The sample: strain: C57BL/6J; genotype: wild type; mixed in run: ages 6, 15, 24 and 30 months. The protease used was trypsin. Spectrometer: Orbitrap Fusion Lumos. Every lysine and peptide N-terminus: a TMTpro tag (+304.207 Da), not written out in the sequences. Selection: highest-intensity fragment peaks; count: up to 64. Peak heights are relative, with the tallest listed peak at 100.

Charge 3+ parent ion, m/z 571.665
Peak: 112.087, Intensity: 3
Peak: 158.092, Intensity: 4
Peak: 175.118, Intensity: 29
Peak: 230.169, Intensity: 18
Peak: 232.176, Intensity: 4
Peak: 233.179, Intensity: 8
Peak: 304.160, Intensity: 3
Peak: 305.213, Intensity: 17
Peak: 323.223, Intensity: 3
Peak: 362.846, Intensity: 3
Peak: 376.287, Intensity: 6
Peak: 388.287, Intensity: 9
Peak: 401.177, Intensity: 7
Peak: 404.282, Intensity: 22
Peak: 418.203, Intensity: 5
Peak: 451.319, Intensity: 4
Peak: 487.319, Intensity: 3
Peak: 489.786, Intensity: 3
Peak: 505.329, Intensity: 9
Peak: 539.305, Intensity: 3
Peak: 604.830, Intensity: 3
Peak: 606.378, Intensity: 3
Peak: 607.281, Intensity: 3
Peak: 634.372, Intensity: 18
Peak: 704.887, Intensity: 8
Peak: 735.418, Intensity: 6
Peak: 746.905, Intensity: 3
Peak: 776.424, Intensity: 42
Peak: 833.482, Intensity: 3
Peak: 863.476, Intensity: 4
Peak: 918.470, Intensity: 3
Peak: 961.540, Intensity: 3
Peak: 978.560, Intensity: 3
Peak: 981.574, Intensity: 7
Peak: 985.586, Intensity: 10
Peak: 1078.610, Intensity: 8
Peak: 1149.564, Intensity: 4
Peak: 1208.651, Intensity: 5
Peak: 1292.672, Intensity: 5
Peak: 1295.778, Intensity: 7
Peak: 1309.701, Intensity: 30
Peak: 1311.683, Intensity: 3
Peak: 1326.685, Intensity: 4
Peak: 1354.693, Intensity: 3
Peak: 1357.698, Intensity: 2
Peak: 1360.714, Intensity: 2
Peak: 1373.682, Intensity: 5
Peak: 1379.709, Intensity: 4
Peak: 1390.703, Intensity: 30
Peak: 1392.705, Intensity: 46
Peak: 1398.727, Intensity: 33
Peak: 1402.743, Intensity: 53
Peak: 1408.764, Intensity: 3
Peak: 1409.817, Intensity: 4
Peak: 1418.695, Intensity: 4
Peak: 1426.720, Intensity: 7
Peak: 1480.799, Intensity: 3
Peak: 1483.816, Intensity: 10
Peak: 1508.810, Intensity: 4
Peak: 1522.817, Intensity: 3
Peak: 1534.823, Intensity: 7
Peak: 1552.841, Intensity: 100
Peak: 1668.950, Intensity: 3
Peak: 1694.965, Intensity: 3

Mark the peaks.
112.087: immonium R-NH3, 158.092: y1-NH3+, 175.118: y1+, 304.160: y2+, 305.213: intact tag, 376.287: a1+, 401.177: y3-NH3+, 404.282: b1+, 418.203: y3+, 487.319: b2-H2O+, 489.786: y5++, 505.329: b2+, 604.830: y7++, 606.378: a3+, 634.372: b3+, 735.418: b4+, 833.482: y4-NH3+, 863.476: b5+, 961.540: y5-NH3+, 978.560: y5+, 1208.651: y7+, 1292.672: y8-NH3+, 1295.778: b6+, 1309.701: y8+, 1409.817: b7+

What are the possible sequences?
* VTETQKNER	99%

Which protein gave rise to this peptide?
Radixin (Rdx, P26043), residues 515 to 523.